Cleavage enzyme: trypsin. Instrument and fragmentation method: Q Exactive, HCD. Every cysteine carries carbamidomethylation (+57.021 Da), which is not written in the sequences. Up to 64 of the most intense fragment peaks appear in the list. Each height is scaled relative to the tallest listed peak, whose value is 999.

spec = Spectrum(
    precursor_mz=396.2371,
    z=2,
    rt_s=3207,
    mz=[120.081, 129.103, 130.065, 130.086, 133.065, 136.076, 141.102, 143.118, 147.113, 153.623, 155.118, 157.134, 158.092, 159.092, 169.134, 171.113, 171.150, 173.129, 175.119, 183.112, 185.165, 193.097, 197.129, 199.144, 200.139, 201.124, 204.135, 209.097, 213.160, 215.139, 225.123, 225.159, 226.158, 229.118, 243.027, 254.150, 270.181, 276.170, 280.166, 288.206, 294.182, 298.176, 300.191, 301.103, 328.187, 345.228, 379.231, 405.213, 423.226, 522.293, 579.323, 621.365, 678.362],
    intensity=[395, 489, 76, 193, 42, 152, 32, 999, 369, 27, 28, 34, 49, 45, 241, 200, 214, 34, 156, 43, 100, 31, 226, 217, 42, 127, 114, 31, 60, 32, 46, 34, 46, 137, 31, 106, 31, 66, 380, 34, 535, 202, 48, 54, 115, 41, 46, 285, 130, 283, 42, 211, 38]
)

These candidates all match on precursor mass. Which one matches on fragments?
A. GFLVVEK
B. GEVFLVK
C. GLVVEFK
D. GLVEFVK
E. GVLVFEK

C
Per candidate, the matched b and y ions number 1 for A, 1 for B, 7 for C, 5 for D and 4 for E.

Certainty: near certain, 98%
Explained peaks: 120.081 imm(F), 129.103 y1-H2O, 130.086 y1-NH3, 143.118 a2, 147.113 y1, 171.113 b2, 171.150 internal VV-CO, 185.165 internal LV-CO, 199.144 internal VV, 201.124 internal VE-CO, 213.160 internal LV, 229.118 internal VE, 270.181 b3, 276.170 y2-H2O, 294.182 y2, 328.187 internal VVE, 405.213 y3-H2O, 423.226 y3, 522.293 y4, 621.365 y5